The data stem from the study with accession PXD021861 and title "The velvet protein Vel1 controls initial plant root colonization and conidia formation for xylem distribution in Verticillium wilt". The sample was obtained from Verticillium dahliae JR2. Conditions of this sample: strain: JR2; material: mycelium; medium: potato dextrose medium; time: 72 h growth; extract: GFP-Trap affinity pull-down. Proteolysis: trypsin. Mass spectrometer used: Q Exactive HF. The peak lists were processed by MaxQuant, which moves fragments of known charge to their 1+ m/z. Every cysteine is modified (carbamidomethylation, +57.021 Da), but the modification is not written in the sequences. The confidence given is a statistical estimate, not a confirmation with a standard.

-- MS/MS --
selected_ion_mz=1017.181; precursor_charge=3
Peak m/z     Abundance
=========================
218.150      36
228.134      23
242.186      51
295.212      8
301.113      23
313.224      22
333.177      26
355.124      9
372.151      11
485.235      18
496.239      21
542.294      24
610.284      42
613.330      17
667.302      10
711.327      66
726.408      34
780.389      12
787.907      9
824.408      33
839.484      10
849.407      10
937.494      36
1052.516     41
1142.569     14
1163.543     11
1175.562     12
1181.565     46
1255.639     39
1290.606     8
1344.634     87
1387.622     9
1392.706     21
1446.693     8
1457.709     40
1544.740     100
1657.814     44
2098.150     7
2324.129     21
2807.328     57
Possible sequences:
1. LKANDAILASEEHLSIYEDLLTNYDAK | 99%
Modifications: none
Formula: C135H213N33O47
Monoisotopic mass: 3048.5292 Da
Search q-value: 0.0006
Order not shown by the fragments: L1-K2, N4-D5, A9-E12, A26-K27
Fragment annotation:
y13 1544.740
y11 1344.634
y6 711.327
b2 242.186
y10 1181.565
y14 1657.814
y5 610.284
y9 1052.516
y12 1457.709
b12 1255.639
y2 218.150
y8 937.494
b7 726.408
y7 824.408
y3 333.177
b5 542.294
int. AND 301.113
b3 313.224
y4 496.239
y20 2324.129
b13 1392.706
b6 613.330
y10-H2O 1163.543
int. ANDA 372.151
b8 839.484
b15-H2O++ 787.907
b3-H2O 295.212